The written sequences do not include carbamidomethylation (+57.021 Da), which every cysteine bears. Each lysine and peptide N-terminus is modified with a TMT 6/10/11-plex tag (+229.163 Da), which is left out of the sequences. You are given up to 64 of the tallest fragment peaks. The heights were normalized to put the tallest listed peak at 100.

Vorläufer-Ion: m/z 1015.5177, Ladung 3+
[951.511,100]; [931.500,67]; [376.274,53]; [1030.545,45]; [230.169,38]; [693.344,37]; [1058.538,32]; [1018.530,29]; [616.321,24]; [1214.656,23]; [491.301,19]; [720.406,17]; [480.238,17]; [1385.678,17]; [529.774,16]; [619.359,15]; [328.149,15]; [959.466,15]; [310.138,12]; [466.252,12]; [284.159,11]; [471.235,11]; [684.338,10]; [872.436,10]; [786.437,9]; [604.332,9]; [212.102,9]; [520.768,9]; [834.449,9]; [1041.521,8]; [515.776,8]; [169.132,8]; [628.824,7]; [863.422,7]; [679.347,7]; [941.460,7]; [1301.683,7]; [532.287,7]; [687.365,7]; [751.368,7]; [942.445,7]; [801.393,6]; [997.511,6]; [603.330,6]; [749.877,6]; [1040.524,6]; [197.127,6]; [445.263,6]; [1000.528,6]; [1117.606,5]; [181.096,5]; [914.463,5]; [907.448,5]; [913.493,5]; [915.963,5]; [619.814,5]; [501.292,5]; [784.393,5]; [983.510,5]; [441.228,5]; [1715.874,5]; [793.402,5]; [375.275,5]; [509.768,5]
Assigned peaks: y1 +K at 376.274, y2 +D at 491.301, y3 +Q at 619.359, y4 +T at 720.406, y5 +N at 834.449, y6 +P at 931.500, y6 2+ at 466.252, y7 +S at 1018.530, y7 2+ at 509.768, y8 +V at 1117.606, y9 +P at 1214.656, y10 +S at 1301.683, b2 +RD at 501.292, b3 +D at 616.321, b5 +GQ at 801.393, b6 +A at 872.436, b7 +S at 959.466, b7 2+ at 480.238, b8 +V at 1058.538, b8 2+ at 529.774, b10 2+ +PT at 628.824, b11 +E at 1385.678, b11 2+ at 693.344, b12 2+ +I at 749.877, b13 2+ +S at 793.402, b16 2+ +GTS at 915.963, y6-H2O at 913.493, y6-NH3 at 914.463, y7-H2O at 1000.528, b7-H2O at 941.460, b7-NH3 at 942.445, b7-H2O 2+ at 471.235, b8-H2O at 1040.524, b8-NH3 at 1041.521, b8-H2O 2+ at 520.768, b10-H2O 2+ at 619.814, b11-H2O 2+ at 684.338, b15-H2O 2+ at 863.422, b16-NH3 2+ at 907.448, a8 at 1030.545, internal-VP-CO at 169.132, internal-VP at 197.127, internal-PN at 212.102, internal-SVP at 284.159, internal-PTE-H2O at 310.138, internal-PTE at 328.149, intact tag at 230.169
ID: RDDGQASVPTEISGTSPVSPNTQDK (high, 99%)
Mods: only the fixed ones | Chemical formula: C121[13C]8H212N34[15N]2O48 | Monoisotopic mass: 3043.5464 Da | Precursor error: -5.0 ppm | Cleavages seen: 20 of 24 | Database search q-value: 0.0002 | Protein: Bridge-like lipid transfer protein family member 1 (Bltp1, A2AAE1) | Protein positions: 1272-1296 | Taxon: Mus musculus

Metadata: Organisms in this study: Homo sapiens and Mus musculus. Sample details: method: TMT isobaric labelling, high pH reversed-phase fractionation, nanoLC-MS/MS DDA; fraction: fraction 7. The proteins were cleaved with trypsin. Fragmentation was carried out by HCD.